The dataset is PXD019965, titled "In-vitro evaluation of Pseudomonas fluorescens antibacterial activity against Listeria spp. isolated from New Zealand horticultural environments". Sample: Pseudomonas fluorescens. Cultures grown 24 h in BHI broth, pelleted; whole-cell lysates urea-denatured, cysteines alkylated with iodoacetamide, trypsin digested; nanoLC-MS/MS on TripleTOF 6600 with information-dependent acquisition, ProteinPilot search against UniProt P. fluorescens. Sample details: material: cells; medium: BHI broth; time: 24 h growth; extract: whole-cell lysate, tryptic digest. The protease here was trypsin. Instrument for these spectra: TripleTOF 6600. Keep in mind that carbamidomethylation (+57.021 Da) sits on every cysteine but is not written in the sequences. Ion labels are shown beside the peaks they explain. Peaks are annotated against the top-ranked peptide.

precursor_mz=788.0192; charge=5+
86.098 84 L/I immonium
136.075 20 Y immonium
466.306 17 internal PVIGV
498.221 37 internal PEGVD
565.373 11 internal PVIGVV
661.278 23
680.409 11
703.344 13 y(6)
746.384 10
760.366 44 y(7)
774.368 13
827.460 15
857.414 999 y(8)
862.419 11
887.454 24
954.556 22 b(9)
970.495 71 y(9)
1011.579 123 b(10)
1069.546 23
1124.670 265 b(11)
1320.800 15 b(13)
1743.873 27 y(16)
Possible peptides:
  IAITEANKLGIPVIGVVDTNSSPEGVDYIIPGNDDAIR 60%